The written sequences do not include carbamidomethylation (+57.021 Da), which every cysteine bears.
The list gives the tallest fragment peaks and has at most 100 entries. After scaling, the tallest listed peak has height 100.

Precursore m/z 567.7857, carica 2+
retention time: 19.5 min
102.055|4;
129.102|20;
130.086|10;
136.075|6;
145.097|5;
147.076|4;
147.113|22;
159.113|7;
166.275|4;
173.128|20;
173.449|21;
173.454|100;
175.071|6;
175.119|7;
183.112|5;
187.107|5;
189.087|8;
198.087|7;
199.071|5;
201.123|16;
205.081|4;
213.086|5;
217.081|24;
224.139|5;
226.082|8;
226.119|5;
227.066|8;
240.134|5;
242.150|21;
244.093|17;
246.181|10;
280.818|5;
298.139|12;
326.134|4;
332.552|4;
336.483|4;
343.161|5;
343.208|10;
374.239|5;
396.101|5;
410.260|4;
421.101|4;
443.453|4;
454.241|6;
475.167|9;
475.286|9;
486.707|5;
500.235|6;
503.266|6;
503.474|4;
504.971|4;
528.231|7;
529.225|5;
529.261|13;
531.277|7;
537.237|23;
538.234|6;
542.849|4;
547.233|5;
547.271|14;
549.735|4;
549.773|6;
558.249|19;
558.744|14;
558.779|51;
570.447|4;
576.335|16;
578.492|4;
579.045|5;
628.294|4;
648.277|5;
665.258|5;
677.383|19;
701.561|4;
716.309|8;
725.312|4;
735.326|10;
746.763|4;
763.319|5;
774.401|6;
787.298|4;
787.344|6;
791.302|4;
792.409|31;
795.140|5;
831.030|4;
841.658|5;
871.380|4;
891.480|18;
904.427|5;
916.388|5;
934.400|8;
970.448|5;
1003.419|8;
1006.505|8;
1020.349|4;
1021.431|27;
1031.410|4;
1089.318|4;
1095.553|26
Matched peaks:
| m/z | ion |
|---|---|
| 147.113 | y1 |
| 246.181 | y2 |
| 374.239 | y4 |
| 475.286 | y5 |
| 576.335 | y6 |
| 677.383 | y7 |
| 792.409 | y8 |
| 891.480 | y9 |
| 1006.505 | y10 |
| 244.093 | b2 |
| 343.161 | b3 |
| 129.102 | y1-H2O |
| 130.086 | y1-NH3 |
| 774.401 | y8-H2O |
| 226.082 | b2-H2O |
| 227.066 | b2-NH3 |
| 326.134 | b3-NH3 |
| 871.380 | b9-H2O |
| 970.448 | b10-H2O |
| 558.779 | parent-H2O^2+ |
Ranked matches:
* QDVDTTTGAVK - near certain
Modifications: none | Formula: C46H79N13O20 | Mass error: +0.4 ppm | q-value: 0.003 | Protein match: DUF3373 domain-containing protein (SMUL_3260, A0AA86ARK4) | Order not fixed by the main ion series: G8-A9

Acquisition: Organisms in this study: Sulfurospirillum multivorans and Sulfurospirillum cavolei NBRC 109482. Recorded for this sample: material: cells; extract: crude extract, short SDS gel cleanup. The digest was prepared with trypsin. Recorded with HCD fragmentation (instrument: Orbitrap Fusion).